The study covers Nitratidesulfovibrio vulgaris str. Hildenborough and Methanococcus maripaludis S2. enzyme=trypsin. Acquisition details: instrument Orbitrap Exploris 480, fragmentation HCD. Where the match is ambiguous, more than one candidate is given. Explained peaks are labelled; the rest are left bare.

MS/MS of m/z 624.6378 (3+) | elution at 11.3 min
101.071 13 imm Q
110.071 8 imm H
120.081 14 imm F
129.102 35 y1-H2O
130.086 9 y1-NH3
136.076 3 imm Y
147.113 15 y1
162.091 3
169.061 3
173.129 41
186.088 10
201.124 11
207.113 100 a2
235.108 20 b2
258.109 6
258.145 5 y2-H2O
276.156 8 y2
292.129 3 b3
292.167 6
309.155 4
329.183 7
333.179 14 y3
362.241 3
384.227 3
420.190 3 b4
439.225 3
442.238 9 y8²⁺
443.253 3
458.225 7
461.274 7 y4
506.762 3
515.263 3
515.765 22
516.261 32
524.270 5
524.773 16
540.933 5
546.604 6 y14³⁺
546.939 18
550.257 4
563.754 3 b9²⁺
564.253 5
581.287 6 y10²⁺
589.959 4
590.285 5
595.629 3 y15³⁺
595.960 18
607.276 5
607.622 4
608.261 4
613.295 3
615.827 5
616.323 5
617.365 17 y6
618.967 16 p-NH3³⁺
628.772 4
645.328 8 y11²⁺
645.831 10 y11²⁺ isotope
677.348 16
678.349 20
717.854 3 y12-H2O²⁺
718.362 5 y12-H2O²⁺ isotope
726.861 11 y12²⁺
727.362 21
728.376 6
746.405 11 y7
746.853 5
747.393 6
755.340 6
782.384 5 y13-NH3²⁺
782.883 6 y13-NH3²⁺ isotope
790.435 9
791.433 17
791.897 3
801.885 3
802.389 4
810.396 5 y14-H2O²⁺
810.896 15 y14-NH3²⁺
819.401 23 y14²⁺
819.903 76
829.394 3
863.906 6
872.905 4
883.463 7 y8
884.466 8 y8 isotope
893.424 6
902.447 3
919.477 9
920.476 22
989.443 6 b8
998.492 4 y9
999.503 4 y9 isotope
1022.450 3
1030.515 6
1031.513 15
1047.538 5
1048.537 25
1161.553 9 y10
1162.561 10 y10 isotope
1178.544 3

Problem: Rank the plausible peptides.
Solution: SFGQYKYDHEGVKGEK (99%)